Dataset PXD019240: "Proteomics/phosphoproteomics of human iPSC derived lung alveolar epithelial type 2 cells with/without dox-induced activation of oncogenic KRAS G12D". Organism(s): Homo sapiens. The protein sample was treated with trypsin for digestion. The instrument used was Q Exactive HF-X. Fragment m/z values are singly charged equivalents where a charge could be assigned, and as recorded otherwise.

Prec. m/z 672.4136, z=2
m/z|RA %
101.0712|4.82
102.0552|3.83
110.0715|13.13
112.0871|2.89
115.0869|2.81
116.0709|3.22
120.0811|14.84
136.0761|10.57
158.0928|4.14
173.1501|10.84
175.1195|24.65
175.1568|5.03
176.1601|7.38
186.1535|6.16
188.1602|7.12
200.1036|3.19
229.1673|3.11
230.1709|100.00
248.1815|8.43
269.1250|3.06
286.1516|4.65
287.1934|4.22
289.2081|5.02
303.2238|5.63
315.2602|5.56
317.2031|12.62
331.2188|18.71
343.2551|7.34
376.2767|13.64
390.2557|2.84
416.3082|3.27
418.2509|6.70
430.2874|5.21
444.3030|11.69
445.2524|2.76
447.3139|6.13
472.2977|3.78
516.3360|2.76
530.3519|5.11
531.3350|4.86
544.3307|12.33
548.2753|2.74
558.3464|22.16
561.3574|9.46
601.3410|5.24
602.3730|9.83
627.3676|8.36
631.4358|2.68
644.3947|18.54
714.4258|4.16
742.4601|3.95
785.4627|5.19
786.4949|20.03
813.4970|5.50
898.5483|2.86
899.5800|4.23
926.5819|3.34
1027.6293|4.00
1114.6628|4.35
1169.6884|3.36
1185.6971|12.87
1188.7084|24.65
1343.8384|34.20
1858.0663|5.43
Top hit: [TMT6plex]-STLAALIAAQR, 0.99
Share of listed intensity explained: 38%; Bond coverage: 7 of 10; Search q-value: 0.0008; Organism: Homo sapiens; Neutral mass: 1342.813 Da; Stretches of unproven order: A5-L6, A8-Q10
Assignments: 101.0712 immonium Q; 112.0871 immonium R-NH3; 158.0928 y1-NH3; 175.1195 y1; 230.1709 intact tag; 286.1516 y2-NH3; 289.2081 a1; 317.2031 b1; 390.2557 a2; 418.2509 b2; 445.2524 y4; 531.3350 b3; 602.3730 b4; 742.4601 y7; 786.4949 b6; 813.4970 y8; 899.5800 b7; 926.5819 y9; 1027.6293 y10